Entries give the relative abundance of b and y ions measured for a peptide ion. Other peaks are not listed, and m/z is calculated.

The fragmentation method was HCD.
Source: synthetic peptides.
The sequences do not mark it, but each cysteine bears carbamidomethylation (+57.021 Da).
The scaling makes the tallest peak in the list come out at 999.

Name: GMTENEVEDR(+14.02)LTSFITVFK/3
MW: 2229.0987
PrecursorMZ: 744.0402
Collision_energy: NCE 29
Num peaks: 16
147.113 80 y1
189.069 250 b2
290.117 160 b3
294.181 170 y2
393.250 30 y3
494.297 90 y4
613.369 40 y10(2+)
670.882 130 y11(2+)
735.404 360 y12(2+)
784.938 470 y13(2+)
841.482 110 y7
849.459 310 y14(2+)
906.481 999 y15(2+)
942.529 50 y8
971.002 519 y16(2+)
1021.526 919 y17(2+)

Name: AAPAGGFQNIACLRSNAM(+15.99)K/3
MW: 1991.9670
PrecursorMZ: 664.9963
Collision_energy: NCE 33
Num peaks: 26
143.081 107 b2
147.113 107 y1
240.134 131 b3
294.148 95 y2
311.171 48 b4
365.185 59 y3
498.242 59 y8(2+)
533.760 107 y9(2+)
566.260 59 y5
572.283 24 b7
590.302 95 y10(2+)
647.324 178 y11(2+)
711.353 250 y12(2+)
722.361 83 y6
784.887 119 y13(2+)
813.398 190 y14(2+)
814.384 48 b9
835.445 59 y7
841.909 999 y15(2+)
850.420 24 b17(2+)
877.427 832 y16(2+)
925.954 250 y17(2+)
995.476 178 y8
1066.513 369 y9
1179.597 71 y10
1293.640 107 y11

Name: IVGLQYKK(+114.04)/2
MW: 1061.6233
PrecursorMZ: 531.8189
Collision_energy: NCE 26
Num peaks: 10
213.160 260 b2
261.156 40 y1
270.181 150 b3
389.251 50 y2
475.277 130 y7(2+)
552.314 130 y3
680.373 180 y4
793.457 90 y5
850.478 999 y6
949.547 130 y7

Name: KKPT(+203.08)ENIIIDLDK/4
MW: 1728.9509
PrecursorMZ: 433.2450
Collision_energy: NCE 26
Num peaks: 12
129.102 90 b2(2+)
147.113 110 y1
262.140 190 y2
263.145 10 b5(3+)
302.171 70 y5(2+)
375.224 220 y3
451.235 90 b6(2+)
490.251 579 y4
507.777 50 b7(2+)
603.335 999 y5
716.419 120 y6
1014.547 10 b7

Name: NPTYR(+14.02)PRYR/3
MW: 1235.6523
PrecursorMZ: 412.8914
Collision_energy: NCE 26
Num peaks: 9
175.119 59 y1
212.103 88 b2
296.172 118 y4(2+)
338.182 29 y2
372.195 147 b6(2+)
450.246 59 b7(2+)
462.762 235 y6(2+)
513.286 646 y7(2+)
561.812 999 y8(2+)

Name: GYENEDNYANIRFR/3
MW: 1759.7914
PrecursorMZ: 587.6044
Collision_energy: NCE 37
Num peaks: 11
175.119 250 y1
221.092 270 b2
322.187 130 y2
353.211 30 y5(2+)
388.730 90 y6(2+)
470.262 160 y7(2+)
527.283 999 y8(2+)
584.797 450 y9(2+)
649.318 300 y10(2+)
706.339 679 y11(2+)
770.861 440 y12(2+)

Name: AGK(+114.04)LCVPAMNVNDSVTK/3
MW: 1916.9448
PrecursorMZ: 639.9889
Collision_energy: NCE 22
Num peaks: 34
129.066 10 b2
147.113 50 y1
248.160 30 y2
322.663 30 b5(2+)
371.204 90 b3
372.197 80 b6(2+)
381.703 20 y7(2+)
420.723 80 b7(2+)
434.261 30 y4
438.725 40 y8(2+)
456.242 140 b8(2+)
484.288 70 b4
504.245 70 y9(2+)
521.762 70 b9(2+)
549.288 50 y5
578.784 120 b10(2+)
588.290 999 y11(2+)
628.318 110 b11(2+)
637.824 100 y12(2+)
644.318 160 b5
663.331 300 y6
717.839 20 y13(2+)
743.387 539 b6
762.399 180 y7
774.381 40 y14(2+)
840.440 20 b7
876.442 320 y8
895.450 30 y15(2+)
911.477 150 b8
1007.483 190 y9
1042.517 70 b9
1078.520 90 y10
1156.560 20 b10
1175.573 240 y11

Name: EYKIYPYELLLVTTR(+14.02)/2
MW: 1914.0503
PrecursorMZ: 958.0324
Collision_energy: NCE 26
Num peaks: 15
391.230 10 y3
421.208 130 b3
490.298 10 y4
534.292 350 b4
603.382 30 y5
691.390 20 y11(2+)
697.356 360 b5
716.466 10 y6
811.979 220 y13(2+)
829.551 40 y7
893.511 90 y14(2+)
1121.656 40 y9
1218.709 999 y10
1381.773 629 y11
1494.857 210 y12